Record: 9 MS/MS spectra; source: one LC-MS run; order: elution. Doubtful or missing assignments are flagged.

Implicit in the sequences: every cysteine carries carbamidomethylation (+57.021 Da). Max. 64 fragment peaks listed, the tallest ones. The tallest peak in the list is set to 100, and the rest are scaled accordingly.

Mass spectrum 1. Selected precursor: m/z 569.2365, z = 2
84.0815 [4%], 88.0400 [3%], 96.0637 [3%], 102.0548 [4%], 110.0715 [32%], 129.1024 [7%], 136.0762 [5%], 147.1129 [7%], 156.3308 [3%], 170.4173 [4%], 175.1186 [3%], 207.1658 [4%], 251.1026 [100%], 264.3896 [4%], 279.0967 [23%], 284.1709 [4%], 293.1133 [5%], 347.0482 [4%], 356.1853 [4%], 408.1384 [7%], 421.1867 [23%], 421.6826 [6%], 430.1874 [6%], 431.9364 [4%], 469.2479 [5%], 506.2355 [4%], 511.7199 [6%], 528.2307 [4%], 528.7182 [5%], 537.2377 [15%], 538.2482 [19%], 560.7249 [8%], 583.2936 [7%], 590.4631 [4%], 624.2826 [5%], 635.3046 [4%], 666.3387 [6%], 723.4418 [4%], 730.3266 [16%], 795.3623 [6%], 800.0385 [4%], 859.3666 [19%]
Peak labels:
a2	251.1026
immonium H	110.0715
y7-H2O²⁺	421.1867
b2	279.0967
y7	859.3666
y6	730.3266
prec-CH4SO²⁺	537.2377
prec-NH3²⁺	560.7249
b3	408.1384
y1-H2O	129.1024
y1	147.1129
y5	583.2936
y8²⁺	511.7199
y7²⁺	430.1874
int. YE	293.1133
y4	469.2479
immonium Y	136.0762
immonium E	102.0548
immonium K-NH3	84.0815
y2	284.1709
a1	88.0400
Likeliest peptide: DYEM[Oxidation]NANHK (0.99)
PTMs: oxidation on M4

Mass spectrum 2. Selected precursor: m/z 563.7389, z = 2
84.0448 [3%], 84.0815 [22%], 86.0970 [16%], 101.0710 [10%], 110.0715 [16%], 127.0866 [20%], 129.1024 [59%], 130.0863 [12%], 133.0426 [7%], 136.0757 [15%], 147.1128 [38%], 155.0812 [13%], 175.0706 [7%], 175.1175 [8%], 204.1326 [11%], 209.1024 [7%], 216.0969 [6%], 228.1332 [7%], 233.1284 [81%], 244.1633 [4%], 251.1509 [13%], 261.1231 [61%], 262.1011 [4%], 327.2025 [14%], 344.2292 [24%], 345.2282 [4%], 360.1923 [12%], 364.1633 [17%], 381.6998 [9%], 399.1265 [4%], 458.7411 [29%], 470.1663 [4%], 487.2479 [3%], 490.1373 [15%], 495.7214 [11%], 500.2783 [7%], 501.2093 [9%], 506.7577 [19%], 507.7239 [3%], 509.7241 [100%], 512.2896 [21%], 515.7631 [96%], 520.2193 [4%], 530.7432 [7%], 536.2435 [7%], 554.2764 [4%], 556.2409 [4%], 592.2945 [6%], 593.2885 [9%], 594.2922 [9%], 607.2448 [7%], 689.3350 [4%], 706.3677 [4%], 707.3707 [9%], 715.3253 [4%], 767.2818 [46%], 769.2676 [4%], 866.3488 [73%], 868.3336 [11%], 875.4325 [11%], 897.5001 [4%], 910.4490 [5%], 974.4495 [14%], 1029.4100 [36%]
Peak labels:
a2	233.1284
y7	866.3488
b2	261.1231
y1-H2O	129.1024
y6	767.2818
y1	147.1128
y8	1029.4100
immonium K-NH3	84.0815
y3	364.1633
immonium Y	136.0757
y1-NH3	130.0863
b3	360.1923
y2	204.1326
immonium Q	101.0710
y5	607.2448
immonium C(cam)	133.0426
b4	520.2193
immonium Q-NH3	84.0448
Likeliest peptide: PYVCN[Deamidated]QCGK (0.20); PYVCNQ[Deamidated]CGK (0.15); PYVCQDCGK (0.10); something unlisted (0.55)

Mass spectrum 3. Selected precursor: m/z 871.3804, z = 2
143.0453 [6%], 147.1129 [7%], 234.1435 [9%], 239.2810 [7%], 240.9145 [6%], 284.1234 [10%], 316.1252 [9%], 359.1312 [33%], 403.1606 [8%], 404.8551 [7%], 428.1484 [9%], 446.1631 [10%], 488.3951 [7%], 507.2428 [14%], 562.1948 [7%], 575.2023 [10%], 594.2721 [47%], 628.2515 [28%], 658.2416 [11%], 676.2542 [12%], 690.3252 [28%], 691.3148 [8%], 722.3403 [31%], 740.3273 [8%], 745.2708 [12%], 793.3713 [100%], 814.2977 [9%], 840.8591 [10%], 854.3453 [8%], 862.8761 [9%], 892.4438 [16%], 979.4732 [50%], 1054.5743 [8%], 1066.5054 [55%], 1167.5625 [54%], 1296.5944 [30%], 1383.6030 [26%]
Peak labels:
y8	793.3713
y11	1066.5054
y12	1167.5625
y10	979.4732
y6	594.2721
b3	359.1312
y7	722.3403
y13	1296.5944
y9	892.4438
y5	507.2428
b7-H2O	745.2708
b6	676.2542
b6-H2O	658.2416
b4	446.1631
b5	575.2023
b4-H2O	428.1484
prec-NH3²⁺	862.8761
y2	234.1435
int. NNS	316.1252
y15-H2O²⁺	740.3273
y1	147.1129
Likeliest peptide: [Carbamyl]-SNNSETSSVAQSGSESK (0.99)
PTMs: carbamylation on the N-terminus

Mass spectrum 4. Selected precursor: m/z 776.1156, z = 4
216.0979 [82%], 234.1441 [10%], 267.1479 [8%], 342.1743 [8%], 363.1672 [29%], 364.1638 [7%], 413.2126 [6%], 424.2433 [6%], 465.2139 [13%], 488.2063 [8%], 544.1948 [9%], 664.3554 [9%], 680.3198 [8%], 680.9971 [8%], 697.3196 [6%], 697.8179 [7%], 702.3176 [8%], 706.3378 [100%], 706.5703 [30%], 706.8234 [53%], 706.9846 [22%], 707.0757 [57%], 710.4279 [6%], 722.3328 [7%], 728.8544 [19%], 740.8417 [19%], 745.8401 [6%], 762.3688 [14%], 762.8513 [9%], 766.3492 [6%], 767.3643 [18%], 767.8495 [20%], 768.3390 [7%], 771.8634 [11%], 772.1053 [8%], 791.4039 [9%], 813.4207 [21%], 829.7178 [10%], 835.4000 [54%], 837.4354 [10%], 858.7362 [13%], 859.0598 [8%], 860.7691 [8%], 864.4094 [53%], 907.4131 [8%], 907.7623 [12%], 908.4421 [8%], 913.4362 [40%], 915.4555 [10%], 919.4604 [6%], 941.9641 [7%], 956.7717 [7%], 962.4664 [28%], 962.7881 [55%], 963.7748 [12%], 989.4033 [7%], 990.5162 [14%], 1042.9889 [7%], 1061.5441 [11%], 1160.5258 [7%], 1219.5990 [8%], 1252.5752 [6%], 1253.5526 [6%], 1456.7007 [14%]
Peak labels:
b2	216.0979
y23³⁺	835.4000
y24³⁺	864.4094
y25³⁺	913.4362
b3	363.1672
y26³⁺	962.4664
y13²⁺	728.8544
y13	1456.7007
y2	234.1441
y8	915.4555
y6	664.3554
y12²⁺	680.3198
y17²⁺	941.9641
y23²⁺	1252.5752
Likeliest peptide: TNFFSPGEHSNPSNKPTVEDNHGPYISK with an M+1 precursor (0.75); TNFFSPGEHSN[Deamidated]PSNKPTVEDNHGPYISK (0.15)

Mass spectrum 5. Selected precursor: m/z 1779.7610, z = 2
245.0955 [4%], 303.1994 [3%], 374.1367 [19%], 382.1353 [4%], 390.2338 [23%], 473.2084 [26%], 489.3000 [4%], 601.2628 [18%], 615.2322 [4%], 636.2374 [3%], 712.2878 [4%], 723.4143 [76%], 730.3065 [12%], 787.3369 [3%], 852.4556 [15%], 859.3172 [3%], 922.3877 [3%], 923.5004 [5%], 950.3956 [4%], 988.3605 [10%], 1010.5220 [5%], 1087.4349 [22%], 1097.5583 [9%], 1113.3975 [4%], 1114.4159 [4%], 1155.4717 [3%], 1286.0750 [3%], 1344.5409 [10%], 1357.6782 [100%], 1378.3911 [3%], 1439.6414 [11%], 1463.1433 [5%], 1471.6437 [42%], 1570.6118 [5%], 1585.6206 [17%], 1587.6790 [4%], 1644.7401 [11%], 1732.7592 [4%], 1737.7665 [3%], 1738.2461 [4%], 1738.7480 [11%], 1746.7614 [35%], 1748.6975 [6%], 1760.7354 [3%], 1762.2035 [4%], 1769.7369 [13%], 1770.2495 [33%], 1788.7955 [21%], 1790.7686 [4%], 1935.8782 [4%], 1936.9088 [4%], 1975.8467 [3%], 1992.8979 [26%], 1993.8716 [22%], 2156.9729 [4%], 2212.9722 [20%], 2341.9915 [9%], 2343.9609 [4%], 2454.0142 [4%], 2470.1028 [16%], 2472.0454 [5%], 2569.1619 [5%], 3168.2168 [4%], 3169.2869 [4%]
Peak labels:
y13	1357.6782
y7	723.4143
y20	1992.8979
y4	390.2338
y18	1788.7955
y22	2212.9722
y24	2470.1028
y8	852.4556
b8	730.3065
y16	1644.7401
y23	2341.9915
y11	1097.5583
y10	1010.5220
y9	923.5004
y25	2569.1619
b31	3169.2869
b7-H2O	615.2322
y5	489.3000
y19	1935.8782
b8-H2O	712.2878
y3	303.1994
y20-NH3	1975.8467
Likeliest peptide: Q[Deamidated]GSGSSQPMEVQEGYGFGSGDDPYSSAEPHVSGVK (0.75); QGSGSSQ[Deamidated]PMEVQEGYGFGSGDDPYSSAEPHVSGVK (0.20)

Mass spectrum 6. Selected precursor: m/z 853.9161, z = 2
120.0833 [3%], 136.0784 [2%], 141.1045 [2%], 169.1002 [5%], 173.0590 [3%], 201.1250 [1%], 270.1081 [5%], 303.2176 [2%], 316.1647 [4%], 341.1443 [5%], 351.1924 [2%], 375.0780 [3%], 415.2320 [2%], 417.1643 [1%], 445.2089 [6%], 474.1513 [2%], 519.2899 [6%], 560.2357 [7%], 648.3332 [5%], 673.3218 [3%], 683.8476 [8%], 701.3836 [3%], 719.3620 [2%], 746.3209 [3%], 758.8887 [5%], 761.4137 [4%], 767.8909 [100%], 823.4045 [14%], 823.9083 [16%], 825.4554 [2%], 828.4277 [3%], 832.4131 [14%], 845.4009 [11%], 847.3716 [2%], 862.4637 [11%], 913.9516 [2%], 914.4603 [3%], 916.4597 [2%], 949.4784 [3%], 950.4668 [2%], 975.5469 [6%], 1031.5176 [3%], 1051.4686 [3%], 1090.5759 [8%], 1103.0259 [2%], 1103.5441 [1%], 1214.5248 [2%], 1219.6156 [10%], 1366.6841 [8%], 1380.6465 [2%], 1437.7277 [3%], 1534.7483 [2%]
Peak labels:
y13²⁺	767.8909
prec-NH3²⁺	845.4009
y7	862.4637
y10	1219.6156
y9	1090.5759
y11	1366.6841
y11²⁺	683.8476
int. PAFED	560.2357
y8	975.5469
int. PAFE	445.2089
y4	519.2899
b2	270.1081
y13-H2O²⁺	758.8887
y5	648.3332
b3	341.1443
y6	761.4137
int. PAF	316.1647
y12	1437.7277
b1	173.0590
int. PAFEDI	673.3218
immonium F	120.0833
y2	303.2176
y12²⁺	719.3620
y3-NH3	415.2320
Likeliest peptide: [Carbamyl]-EPAFEDITLESERK (0.99)
PTMs: carbamylation on the N-terminus

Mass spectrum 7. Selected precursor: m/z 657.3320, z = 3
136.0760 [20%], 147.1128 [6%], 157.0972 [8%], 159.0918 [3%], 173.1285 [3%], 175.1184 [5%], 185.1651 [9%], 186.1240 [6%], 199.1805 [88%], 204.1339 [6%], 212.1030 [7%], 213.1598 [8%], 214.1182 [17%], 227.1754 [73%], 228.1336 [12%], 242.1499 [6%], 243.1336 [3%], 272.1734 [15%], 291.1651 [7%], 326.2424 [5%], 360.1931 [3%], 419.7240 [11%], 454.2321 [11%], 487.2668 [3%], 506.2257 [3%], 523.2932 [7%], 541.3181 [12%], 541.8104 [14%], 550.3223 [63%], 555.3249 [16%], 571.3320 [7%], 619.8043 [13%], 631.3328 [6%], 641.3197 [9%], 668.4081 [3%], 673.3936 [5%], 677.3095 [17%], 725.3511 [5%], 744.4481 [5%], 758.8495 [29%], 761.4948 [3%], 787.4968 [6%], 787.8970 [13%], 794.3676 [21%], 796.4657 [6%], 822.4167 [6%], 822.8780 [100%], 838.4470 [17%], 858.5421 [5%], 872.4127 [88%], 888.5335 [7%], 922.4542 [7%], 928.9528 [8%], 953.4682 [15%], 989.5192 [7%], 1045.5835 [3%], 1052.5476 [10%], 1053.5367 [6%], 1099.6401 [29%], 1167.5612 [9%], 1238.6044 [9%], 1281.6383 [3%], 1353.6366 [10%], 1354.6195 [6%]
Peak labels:
y15²⁺	822.8780
y16²⁺	872.4127
a2	199.1805
b2	227.1754
y13²⁺	758.8495
y14²⁺	794.3676
immonium Y	136.0760
y7	838.4470
y12²⁺	677.3095
y8	953.4682
y11²⁺	619.8043
int. VGA	228.1336
y4	454.2321
y7²⁺	419.7240
y9	1052.5476
y12	1353.6366
int. LV-CO	185.1651
y11	1238.6044
y10	1167.5612
int. LV	213.1598
y17²⁺	928.9528
int. VG	157.0972
y3	291.1651
y1	147.1128
y2-H2O	186.1240
y2	204.1339
b3	326.2424
y6	725.3511
Likeliest peptide: LLVGAYDADVDIRDYSGK (0.99)
PTMs: none

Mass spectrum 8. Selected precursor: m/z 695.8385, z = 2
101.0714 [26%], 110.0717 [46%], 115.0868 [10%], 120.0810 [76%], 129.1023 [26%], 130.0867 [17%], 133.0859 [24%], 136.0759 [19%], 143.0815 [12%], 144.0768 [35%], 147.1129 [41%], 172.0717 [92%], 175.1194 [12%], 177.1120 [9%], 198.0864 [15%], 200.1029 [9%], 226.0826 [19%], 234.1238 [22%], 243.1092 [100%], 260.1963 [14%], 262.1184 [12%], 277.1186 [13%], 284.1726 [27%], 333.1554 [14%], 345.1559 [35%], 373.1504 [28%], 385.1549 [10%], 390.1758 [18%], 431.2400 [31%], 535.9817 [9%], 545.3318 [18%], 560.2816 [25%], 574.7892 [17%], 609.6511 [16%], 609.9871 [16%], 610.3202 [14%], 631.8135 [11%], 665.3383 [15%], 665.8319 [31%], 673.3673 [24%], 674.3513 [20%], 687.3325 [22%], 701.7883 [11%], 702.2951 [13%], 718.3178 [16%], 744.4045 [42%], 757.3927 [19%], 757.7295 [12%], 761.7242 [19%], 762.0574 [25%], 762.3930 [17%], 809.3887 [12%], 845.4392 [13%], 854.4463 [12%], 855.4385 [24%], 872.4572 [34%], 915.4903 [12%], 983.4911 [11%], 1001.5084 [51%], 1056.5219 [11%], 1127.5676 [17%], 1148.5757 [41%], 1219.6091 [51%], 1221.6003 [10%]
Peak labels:
b2	243.1092
b1	172.0717
immonium F	120.0810
y10	1219.6091
y8	1001.5084
immonium H	110.0717
y6	744.4045
y1	147.1129
y9	1148.5757
a1	144.0768
y7	872.4572
y3	431.2400
b3-NH3	373.1504
y2	284.1726
y1-H2O	129.1023
immonium Q	101.0714
y4	560.2816
y5	673.3673
y7-NH3	855.4385
prec-NH3²⁺	687.3325
b2-NH3	226.0826
b3	390.1758
y9²⁺	574.7892
y1-NH3	130.0867
b6	718.3178
int. FE	277.1186
y7-H2O	854.4463
y8-H2O	983.4911
int. QA	200.1029
Likeliest peptide: [Carbamyl]-QAFEQALEFHK (0.99)
PTMs: carbamylation on the N-terminus

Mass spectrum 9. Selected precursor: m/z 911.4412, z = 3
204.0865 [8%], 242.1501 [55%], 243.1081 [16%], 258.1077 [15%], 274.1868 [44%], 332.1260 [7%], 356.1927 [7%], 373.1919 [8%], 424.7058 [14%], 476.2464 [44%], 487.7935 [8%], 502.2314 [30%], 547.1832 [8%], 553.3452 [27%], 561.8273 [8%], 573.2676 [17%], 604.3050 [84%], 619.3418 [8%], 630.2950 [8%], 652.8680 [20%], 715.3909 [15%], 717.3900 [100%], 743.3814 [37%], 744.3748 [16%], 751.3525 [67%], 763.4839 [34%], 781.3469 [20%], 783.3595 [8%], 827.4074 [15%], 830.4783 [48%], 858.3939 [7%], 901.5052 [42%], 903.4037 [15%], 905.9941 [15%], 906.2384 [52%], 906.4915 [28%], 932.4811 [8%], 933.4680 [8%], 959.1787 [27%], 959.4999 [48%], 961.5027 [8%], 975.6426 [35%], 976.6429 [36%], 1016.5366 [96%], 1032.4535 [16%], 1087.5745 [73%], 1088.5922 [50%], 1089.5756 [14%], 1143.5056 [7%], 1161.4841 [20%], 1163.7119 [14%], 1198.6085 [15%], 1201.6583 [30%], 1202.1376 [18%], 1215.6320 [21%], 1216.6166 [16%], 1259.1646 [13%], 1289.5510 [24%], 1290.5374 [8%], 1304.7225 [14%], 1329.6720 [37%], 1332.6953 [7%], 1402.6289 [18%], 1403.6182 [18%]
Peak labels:
y6	717.3900
y9	1016.5366
y5	604.3050
y10	1087.5745
b2	242.1501
y7	830.4783
y2	274.1868
y4	476.2464
y8	901.5052
y12	1329.6720
b7	743.3814
b4	502.2314
b11	1289.5510
y11	1215.6320
b10	1161.4841
b12	1402.6289
b5	573.2676
int. NQ	243.1081
b9	1032.4535
b8	903.4037
y11-NH3	1198.6085
int. EQ	258.1077
b3	373.1919
b6	630.2950
int. CEEQ	547.1832
int. MEA	332.1260
int. QLN	356.1927
Likeliest peptide: LQMEAGLCEEQLNQADALLQSDVR with an M+1 precursor (0.90)
PTMs: only the fixed ones

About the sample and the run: The biological source of the sample is Homo sapiens. The proteins underwent trypsin digestion. The fragments were produced by HCD.